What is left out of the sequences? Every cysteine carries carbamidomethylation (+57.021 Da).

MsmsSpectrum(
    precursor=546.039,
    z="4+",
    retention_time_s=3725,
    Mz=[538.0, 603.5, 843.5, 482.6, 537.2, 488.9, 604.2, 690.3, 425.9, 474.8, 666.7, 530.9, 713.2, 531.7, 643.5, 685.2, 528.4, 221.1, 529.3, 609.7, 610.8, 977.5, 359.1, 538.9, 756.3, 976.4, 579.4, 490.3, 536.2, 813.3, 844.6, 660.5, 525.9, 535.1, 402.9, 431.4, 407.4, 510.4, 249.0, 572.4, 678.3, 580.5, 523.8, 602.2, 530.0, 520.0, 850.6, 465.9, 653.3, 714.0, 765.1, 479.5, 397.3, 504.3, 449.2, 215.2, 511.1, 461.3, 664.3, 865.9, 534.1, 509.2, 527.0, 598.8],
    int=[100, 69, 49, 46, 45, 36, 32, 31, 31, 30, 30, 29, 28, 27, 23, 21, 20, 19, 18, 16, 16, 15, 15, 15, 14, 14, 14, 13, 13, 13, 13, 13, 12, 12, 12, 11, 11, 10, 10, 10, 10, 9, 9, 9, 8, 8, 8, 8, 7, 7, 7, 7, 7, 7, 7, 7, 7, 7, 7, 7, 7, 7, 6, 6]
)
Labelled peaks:
407.4  b7^2+
425.9  y7^2+
482.6  y8^2+
488.9  b8^2+
510.4  y12^3+ or a5
579.4  y4
603.5  y10^2+
609.7  b10^2+
653.3  b6
660.5  y5-H2O or y16-H2O^3+
666.7  b11^2+ or y16^3+
678.3  y5
685.2  y11^2+
690.3  y17^3+
765.1  y12^2+
813.3  b7
850.6  y7
865.9  y14^2+
976.4  b8
Putative peptide: LAEHSDCYIELATVYLKR
Match probability: 0.99
Mods: only the fixed ones | Theoretical neutral mass: 2180.0936 Da | Explained intensity: 35% | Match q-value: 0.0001 | Measured neutral mass: 2180.127 Da | Order not fixed by the main ion series: A2-H4, S5-D6, I9-E10, A12-T13, Y15-R18

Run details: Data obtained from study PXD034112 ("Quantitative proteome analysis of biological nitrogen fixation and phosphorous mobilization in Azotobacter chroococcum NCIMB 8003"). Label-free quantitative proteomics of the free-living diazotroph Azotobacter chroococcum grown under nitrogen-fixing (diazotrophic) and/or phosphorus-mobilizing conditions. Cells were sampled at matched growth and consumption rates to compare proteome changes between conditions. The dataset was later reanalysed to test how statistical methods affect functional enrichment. Recorded for this sample: organism: Azotobacter chroococcum; strain: NCIMB 8003; material: cells. The peptides result from digestion with trypsin. How were the spectra acquired? On Orbitrap Fusion, using CID. Fragments were measured at unit resolution, so match them within 0.5 m/z.